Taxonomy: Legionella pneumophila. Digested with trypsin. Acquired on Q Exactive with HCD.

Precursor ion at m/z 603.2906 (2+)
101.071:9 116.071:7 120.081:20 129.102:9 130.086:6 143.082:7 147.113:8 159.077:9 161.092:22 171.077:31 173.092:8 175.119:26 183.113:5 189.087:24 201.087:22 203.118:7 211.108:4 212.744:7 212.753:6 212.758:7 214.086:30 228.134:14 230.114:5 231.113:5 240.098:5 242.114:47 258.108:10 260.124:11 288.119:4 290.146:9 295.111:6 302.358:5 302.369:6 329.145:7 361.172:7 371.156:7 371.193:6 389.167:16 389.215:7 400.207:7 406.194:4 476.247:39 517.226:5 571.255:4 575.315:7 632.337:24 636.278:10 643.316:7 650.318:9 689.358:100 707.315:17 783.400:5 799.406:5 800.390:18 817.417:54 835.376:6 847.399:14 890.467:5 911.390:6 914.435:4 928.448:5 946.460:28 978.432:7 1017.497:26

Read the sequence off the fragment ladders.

For the precursor at m/z 603.2906 in charge state 2+, the neutral mass is 1204.567 Da.

y ladder (C-terminus first), start = water + proton (19.018):
y1 175.119: +156.101 = R
y2 290.146: +115.027 = D
y3 389.215: +99.069 = V
y4 476.247: +87.032 = S
y5 575.315: +99.068 = V
y6 632.337: +57.022 = G
y7 689.358: +57.021 = G
y8 817.417: +128.059 = Q
y9 946.460: +129.043 = E
y10 1017.497: +71.037 = A
From the end of the y ladder to the whole peptide (MH+): 188.08 = a gap that could be G + M, or S + T

Start at 1.007 (a proton) and follow the b series from the N-terminus:
b2 189.087: +188.080 = a gap that could be G + M, or S + T
b3 260.124: +71.037 = A
b4 389.167: +129.043 = E
b5 517.226: +128.059 = Q

Sequence with mass gaps: [188.080 Da]AEQGGVSVDR.

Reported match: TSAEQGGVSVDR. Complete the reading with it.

Gap 188.080 -> TS (188.080)
Its calculated mass is 1204.568 Da, and the precursor gives 1204.567.

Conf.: 99%
What each peak is: 175.119 = y1 | 290.146 = y2 | 389.215 = y3 | 476.247 = y4 | 575.315 = y5 | 632.337 = y6 | 689.358 = y7 | 817.417 = y8 | 946.460 = y9 | 1017.497 = y10 | 189.087 = b2 | 260.124 = b3 | 389.167 = b4 | 517.226 = b5 | 799.406 = y8-H2O | 800.390 = y8-NH3 | 400.207 = y8-H2O^2 | 928.448 = y9-H2O | 171.077 = b2-H2O | 242.114 = b3-H2O | 371.156 = b4-H2O | 161.092 = a2 | 361.172 = a4 | 159.077 = int SA | 173.092 = int AE-CO | 201.087 = int AE | 230.114 = int EQ-CO | 240.098 = int EQ-H2O | 258.108 = int EQ | 288.119 = int SAE | 329.145 = int AEQ | 101.071 = immonium Q